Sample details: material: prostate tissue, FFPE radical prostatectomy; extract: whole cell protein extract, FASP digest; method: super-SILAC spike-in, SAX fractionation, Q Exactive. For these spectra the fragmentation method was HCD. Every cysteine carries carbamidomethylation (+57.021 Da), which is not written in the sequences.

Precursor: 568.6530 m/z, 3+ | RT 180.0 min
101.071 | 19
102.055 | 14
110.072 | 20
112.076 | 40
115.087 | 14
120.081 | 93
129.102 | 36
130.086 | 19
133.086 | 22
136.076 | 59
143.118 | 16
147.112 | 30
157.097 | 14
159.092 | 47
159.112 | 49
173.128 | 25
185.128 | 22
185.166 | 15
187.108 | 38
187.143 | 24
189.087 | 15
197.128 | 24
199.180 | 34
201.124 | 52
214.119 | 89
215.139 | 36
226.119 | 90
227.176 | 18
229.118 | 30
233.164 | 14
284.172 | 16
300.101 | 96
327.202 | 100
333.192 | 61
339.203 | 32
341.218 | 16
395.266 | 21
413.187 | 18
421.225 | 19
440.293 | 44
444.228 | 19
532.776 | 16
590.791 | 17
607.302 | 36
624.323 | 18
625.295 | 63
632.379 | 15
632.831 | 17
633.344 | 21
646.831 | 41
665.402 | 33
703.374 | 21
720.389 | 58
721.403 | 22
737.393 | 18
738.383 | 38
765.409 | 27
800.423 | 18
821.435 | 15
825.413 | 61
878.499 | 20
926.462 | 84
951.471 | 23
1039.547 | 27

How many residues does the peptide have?
14 residues long.

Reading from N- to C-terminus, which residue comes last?
K (lysine).

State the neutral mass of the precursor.
Neutral mass = 3 × (m/z − 1.00728) = 1702.937 Da.

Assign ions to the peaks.
* 101.071 = imm Q
* 102.055 = imm E
* 129.102 = y1-H2O
* 130.086 = y1-NH3
* 136.076 = imm Y
* 147.112 = y1
* 159.092 = imm W
* 214.119 = b2
* 327.202 = b3
* 333.192 = y2
* 339.203 = internal-IPQ
* 341.218 = internal-NLI
* 444.228 = y3-H2O
* 624.323 = y10-NH3++
* 625.295 = y4
* 632.831 = y10++
* 665.402 = b6
* 738.383 = y5
* 825.413 = y6
* 926.462 = y7
* 1039.547 = y8

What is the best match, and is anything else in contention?
VNLIPQITSIYEWK
ID confidence: 99%

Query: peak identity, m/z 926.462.
Peak at m/z 926.462, assigned y7: the last 7 residues (TSIYEWK), charge 1+.

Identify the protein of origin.
Protein CutA (CUTA, O60888), residues 97 to 110.

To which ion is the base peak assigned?
m/z 327.202, ion b3, the first 3 residues (VNL), charge 1+.